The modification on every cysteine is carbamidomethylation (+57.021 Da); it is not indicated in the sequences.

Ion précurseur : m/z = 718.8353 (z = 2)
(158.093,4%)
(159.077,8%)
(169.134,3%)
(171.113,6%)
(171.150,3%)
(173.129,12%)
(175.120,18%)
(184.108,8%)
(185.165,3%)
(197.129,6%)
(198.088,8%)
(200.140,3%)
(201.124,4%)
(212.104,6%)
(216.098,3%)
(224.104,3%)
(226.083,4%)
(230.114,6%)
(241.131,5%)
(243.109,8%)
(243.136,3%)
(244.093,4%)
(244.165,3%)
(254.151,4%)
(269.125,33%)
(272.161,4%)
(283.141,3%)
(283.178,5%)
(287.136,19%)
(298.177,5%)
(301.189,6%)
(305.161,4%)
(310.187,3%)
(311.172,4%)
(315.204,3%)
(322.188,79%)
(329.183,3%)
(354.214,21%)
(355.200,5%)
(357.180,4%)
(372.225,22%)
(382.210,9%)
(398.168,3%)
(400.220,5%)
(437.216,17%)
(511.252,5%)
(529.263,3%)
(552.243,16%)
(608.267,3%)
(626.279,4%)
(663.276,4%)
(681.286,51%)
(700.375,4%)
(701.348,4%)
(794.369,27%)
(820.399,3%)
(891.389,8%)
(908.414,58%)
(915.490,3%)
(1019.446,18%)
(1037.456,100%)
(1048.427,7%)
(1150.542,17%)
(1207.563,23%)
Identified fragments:
y(1) +R 175.120
y(2) +F 322.188
y(3) +D 437.216
y(4) +D 552.243
y(5) +E 681.286
y(6) +I 794.369
y(7) +N 908.414
y(8) +E 1037.456
y(9) +I 1150.542
y(10) +G 1207.563
b(3) +AGT 230.114
b(4) +G 287.136
b(5) +I 400.220
b(6) +E 529.263
y(1)-NH3 158.093
y(2)-NH3 305.161
y(5)-H2O 663.276
y(7)-NH3 891.389
y(8)-H2O 1019.446
b(3)-H2O 212.104
b(4)-H2O 269.125
b(5)-H2O 382.210
b(6)-H2O 511.252
b(7)-NH3 626.279
a(5) 372.225
internal GT 159.077
internal GI 171.113
internal GTG-H2O 198.088
internal GTG 216.098
internal EN-H2O 226.083
internal IE 243.136
internal EN 244.093
internal TGI-H2O 254.151
internal TGI 272.161
internal GTGI 329.183
internal IEN 357.180
Possible peptides:
1. AGTGIENIEDDFR, probability 0.99
Modifications: none
Calculated monoisotopic mass: 1435.6579 Da

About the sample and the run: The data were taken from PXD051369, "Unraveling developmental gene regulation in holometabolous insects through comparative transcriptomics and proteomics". Organism: Bombyx mori. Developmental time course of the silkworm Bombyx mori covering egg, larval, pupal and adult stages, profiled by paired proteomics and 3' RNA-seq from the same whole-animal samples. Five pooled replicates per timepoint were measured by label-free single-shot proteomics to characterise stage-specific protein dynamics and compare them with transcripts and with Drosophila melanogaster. Recorded for this sample: material: whole animal; time: pupa, day 3 post-pupation; stage: pupa. Cleavage enzyme: trypsin. Fragmentation was carried out by HCD, with Orbitrap Exploris 480 as the instrument.